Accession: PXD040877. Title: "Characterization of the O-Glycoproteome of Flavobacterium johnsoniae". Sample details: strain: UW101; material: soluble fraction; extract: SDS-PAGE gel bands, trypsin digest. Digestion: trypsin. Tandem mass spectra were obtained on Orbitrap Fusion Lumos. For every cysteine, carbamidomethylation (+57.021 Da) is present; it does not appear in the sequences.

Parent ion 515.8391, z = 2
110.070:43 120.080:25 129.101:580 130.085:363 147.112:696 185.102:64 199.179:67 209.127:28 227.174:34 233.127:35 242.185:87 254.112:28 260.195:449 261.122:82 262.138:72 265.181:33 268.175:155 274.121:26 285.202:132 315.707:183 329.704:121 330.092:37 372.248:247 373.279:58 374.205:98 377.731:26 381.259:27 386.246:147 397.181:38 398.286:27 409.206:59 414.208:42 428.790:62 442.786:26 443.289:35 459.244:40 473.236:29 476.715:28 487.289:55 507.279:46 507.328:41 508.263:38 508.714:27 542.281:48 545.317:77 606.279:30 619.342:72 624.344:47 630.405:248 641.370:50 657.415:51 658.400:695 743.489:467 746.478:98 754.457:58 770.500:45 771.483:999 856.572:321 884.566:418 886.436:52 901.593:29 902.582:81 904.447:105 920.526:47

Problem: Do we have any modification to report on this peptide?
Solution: No, none.

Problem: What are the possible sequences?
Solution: KRPYIILK
Confidence: confident, 99%

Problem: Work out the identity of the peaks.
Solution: y1 (147.11), y2 (260.20), y3 (373.28), y6 (746.48), y7 (902.58), b2 (285.20), b4 (545.32), b5 (658.40), b5 2+ (329.70), b6 (771.48), b6 2+ (386.25), b7 (884.57), b7 2+ (442.79), y1-H2O (129.10), y1-NH3 (130.09), y2-H2O (242.19), b2-NH3 (268.18), b5-NH3 (641.37), b6-NH3 (754.46), b6-NH3 2+ (377.73), a5 (630.41), a6 (743.49), a7 (856.57), parent-NH3 2+ (507.33), int II-CO (199.18), int II (227.17), int PY-CO (233.13), int PY (261.12), int PYI (374.21), int PYII (487.29)
Likely interfering peptide: KGNNPLFDK [z=2] - y2 (262.14), y3 (409.21), b4 (414.21), y5 (619.34), b6 (624.34), b8 (886.44), y8 (904.45)